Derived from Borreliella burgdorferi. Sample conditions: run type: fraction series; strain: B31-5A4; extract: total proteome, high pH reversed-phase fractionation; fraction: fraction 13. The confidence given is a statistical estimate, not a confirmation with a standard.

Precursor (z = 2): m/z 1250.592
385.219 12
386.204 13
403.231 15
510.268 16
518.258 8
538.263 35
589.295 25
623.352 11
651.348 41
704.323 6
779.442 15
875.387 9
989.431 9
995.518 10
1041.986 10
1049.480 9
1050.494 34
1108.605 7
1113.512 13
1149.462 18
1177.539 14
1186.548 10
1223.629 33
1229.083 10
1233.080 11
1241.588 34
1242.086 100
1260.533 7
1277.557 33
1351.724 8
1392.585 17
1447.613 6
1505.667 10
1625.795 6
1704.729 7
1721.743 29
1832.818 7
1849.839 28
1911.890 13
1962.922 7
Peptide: TALDHIKSELDKC[+57.0215]NGNDADQQK
Probability: 0.99
Modified residues: carbamidomethylation on C13; Explained intensity: 95%; Observed mass: 2499.169 Da
Peaks accounted for: 403.231: y3, 518.258: y4, 589.295: y5, 704.323: y6, 875.387: y8, 989.431: y9, 1149.462: y10, 1277.557: y11, 1392.585: y12, 1505.667: y13, 1721.743: y15, 1849.839: y16, 1962.922: y17, 1050.494: y18++, 538.263: b5, 651.348: b6, 779.442: b7, 995.518: b9, 1108.605: b10, 1223.629: b11, 1351.724: b12, 1625.795: b14, 1911.890: b17, 1049.480: b19++, 1113.512: b20++, 1177.539: b21++, 385.219: y3-H2O, 386.204: y3-NH3, 1260.533: y11-NH3, 1704.729: y15-NH3, 1832.818: y16-NH3, 1041.986: y18-NH3++, 510.268: a5, 623.352: a6, 1241.588: precursor-H2O++, 1242.086: precursor-NH3++